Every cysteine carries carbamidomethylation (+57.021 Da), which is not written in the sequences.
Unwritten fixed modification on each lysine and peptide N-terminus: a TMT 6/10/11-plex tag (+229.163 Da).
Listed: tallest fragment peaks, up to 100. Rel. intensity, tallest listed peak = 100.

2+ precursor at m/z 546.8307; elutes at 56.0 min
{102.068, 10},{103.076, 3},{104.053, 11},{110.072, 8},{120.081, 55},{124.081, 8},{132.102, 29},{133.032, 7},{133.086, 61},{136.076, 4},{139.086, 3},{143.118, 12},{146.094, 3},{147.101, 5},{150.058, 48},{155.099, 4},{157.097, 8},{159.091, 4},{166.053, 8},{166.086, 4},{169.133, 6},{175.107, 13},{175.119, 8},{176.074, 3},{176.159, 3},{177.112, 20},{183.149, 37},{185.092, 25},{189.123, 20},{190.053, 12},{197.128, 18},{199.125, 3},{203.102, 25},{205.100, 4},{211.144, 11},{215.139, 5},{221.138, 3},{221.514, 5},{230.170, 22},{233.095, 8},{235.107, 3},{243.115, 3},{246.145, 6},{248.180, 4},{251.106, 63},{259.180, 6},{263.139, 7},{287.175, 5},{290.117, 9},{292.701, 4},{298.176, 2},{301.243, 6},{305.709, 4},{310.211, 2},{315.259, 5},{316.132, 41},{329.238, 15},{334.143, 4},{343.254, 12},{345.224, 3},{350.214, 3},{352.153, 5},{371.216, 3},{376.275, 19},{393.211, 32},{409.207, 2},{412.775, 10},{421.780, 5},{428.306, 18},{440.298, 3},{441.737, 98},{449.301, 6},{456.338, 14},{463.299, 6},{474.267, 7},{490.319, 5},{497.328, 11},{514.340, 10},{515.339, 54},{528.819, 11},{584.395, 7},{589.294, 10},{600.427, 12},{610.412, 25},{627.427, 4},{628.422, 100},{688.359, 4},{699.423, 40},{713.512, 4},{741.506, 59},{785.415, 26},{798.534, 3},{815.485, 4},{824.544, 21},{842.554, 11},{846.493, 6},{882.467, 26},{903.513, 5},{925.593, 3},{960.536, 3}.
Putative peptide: VVSILTTM, almost certain
PTMs: only the fixed ones | Molecular formula: C46[13C]4H90N9[15N]O14S | Intensity explained: 35% | Backbone bonds with an ion: 7 of 7 | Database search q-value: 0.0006 | Organism: Oceanidesulfovibrio marinus | Termini: one end was not made by the enzyme | Order taken from the database: none
Peak assignments:
mz,ion
150.058,y1
251.106,y2
352.153,y3
329.238,b1
428.306,b2
515.339,b3
628.422,b4
741.506,b5
842.554,b6
233.095,y2-H2O
334.143,y3-H2O
497.328,b3-H2O
610.412,b4-H2O
824.544,b6-H2O
925.593,b7-H2O
301.243,a1
600.427,a4
713.512,a5
104.053,immonium M
230.170,cleaved tag

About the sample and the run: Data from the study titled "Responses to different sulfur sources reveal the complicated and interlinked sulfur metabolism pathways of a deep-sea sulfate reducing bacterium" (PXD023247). This one is from Oceanidesulfovibrio marinus. Experimental condition: run type: fraction series; strain: CS1; material: cells. Cleaved with trypsin. Spectra from Q Exactive Plus, fragmentation method HCD.